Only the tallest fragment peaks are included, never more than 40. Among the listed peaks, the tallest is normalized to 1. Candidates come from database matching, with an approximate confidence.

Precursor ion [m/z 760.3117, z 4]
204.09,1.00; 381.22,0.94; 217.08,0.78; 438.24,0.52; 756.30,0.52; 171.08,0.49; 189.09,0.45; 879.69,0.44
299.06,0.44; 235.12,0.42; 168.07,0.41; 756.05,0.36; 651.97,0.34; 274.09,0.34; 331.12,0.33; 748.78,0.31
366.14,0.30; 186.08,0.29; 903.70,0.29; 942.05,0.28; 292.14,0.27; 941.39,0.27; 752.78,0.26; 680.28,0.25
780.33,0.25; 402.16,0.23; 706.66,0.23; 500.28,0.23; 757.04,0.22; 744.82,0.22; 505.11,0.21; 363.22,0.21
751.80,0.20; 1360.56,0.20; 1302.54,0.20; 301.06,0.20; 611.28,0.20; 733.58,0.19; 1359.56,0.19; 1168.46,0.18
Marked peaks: 381.22 is y3, 611.28 is y5, 1302.54 is y13, 1359.56 is y14, 680.28 is y14²⁺, 879.69 is y31³⁺, 941.39 is y33³⁺, 217.08 is b2, 331.12 is b3, 402.16 is b4, 363.22 is y3-H2O, 189.09 is a2, 756.05 is p-NH3⁴⁺, 756.30 is p-NH3⁴⁺ M+1, 1360.56 is y14 M+1
Hits: {"TDNAGDQH[+57.0215]GGGGGGGGGAGAAGGGGGGENYDDPHK": "unlikely"}
Measured neutral mass: 3037.218 Da

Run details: Protein cleavage by trypsin. MS2 fragmentation method: HCD.